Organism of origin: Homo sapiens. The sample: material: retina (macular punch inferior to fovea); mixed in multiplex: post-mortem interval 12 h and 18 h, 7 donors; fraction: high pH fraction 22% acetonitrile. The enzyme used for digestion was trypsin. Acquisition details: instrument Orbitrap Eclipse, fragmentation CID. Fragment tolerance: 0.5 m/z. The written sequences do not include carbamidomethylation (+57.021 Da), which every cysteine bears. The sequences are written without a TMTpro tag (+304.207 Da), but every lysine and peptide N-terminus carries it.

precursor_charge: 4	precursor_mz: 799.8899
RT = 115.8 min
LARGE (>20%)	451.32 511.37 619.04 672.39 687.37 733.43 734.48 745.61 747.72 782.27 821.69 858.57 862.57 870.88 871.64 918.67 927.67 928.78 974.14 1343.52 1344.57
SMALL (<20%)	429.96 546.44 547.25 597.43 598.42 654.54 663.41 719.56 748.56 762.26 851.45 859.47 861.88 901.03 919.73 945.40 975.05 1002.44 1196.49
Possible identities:
* IVDILYATDEGFVIPDEGGPQEEQEE (possible)
Assigned peaks:
429.96 → b5++
511.37 → b6++
597.43 → b8++
663.41 → y5
719.56 → b10++
745.61 → b4
821.69 → b12++
858.57 → b5
859.47 → b5 iso1
870.88 → b13++
918.67 → b14-H2O++
927.67 → b14++
945.40 → y8
1002.44 → y9
1343.52 → y12
1344.57 → y12 iso1